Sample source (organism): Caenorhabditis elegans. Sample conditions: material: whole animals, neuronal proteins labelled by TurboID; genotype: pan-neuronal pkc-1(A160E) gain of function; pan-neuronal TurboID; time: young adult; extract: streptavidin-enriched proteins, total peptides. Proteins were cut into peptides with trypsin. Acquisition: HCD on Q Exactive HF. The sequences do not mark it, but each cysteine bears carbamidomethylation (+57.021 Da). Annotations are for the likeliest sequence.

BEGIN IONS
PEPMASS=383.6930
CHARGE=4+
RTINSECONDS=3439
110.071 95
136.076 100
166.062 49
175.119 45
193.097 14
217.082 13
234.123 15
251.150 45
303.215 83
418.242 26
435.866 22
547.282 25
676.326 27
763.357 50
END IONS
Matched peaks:
175.119: y1 +R
303.215: y2 +K
418.242: y3 +D
547.282: y4 +E
676.326: y5 +E
763.357: y6 +S
435.866: y11 3+
217.082: int. SE
251.150: int. IH
110.071: imm H
136.076: imm Y
Interpretation: IIHGQGYSEEDKR (confidence 99%)
Modified residues: none
Formula: C65H102N20O23
Theoretical neutral mass: 1530.7427 Da
Error: +0.1 ppm
Intensity explained: 87%
Bond coverage: 7 of 12
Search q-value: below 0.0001
Protein: Guanine nucleotide-binding protein subunit alpha (egl-30, G5EGU1)
Neutral mass: 1530.743 Da
Residues the ladder does not order: H3-Y7